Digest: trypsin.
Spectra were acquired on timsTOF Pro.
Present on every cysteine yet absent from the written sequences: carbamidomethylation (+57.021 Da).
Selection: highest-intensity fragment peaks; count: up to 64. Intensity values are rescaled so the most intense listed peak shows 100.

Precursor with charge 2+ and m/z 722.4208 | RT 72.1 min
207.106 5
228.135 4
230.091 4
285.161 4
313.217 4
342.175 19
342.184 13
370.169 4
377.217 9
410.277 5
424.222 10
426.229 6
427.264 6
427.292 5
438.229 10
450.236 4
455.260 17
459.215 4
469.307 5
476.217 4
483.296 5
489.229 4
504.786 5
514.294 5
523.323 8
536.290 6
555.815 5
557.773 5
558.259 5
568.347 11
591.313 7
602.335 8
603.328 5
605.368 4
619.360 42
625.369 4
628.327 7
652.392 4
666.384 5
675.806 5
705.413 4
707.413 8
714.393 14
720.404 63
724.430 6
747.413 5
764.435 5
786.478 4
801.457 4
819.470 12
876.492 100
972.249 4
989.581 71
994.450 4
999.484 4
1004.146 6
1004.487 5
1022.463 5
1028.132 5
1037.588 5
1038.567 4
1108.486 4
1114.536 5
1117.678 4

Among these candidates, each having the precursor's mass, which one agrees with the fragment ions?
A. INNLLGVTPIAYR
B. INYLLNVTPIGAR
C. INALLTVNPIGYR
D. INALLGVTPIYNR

A, which is INNLLGVTPIAYR.

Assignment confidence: 99%
Peak assignments: 876.492 y(8), 989.581 y(9), 720.404 y(6), 619.360 y(5), 342.175 b(3), 455.260 b(4), 819.470 y(7), 568.347 b(5), 438.229 b(4)-NH3, 707.413 b(7)-NH3, 602.335 y(5)-NH3, 427.264 a(4), 724.430 b(7), 625.369 b(6), 228.135 b(2), 801.457 y(7)-H2O